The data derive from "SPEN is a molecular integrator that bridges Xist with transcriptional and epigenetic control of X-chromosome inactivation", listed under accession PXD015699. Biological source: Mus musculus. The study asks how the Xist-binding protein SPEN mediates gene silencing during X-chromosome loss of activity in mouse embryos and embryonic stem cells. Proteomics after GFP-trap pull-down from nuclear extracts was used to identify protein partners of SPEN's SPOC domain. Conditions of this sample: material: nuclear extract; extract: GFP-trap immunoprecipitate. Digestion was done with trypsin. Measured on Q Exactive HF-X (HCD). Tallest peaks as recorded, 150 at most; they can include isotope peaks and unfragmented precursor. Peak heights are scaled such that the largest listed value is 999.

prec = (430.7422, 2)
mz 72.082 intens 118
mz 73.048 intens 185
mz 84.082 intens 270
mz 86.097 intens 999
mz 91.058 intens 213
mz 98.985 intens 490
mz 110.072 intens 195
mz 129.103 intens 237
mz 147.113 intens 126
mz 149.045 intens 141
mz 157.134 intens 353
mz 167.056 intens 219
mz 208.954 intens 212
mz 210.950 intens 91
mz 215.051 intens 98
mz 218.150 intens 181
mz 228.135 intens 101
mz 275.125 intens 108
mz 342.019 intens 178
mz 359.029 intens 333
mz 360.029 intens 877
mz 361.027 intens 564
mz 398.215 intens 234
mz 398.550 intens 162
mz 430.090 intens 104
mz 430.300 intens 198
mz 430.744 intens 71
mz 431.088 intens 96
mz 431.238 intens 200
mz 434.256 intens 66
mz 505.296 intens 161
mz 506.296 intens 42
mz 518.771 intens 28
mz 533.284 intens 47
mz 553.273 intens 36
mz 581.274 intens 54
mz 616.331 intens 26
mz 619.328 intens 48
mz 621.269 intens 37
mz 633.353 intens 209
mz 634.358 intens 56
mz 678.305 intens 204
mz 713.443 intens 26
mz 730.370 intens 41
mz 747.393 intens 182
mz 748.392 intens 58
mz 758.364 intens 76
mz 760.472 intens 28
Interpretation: INQAMRK 0.99
Calculated mass: 859.4698 Da
Cleavages seen: 5 of 6
Source protein: Nuclear receptor corepressor 2 (Ncor2, Q9WU42)
Order not shown by the fragments: M5-R6
Matched peaks: Imm-L/I at 86.097 | Imm-K-NH3 at 84.082 | y1-H2O at 129.103 | y5 at 633.353 | y6 at 747.393 | y4 at 505.296 | y1 at 147.113 | b2 at 228.135 | precursor++ at 430.744 | y3 at 434.256 | y6 isotope at 748.392 | y5 isotope at 634.358 | y4 isotope at 506.296 | y6-NH3 at 730.370 | y5-NH3 at 616.331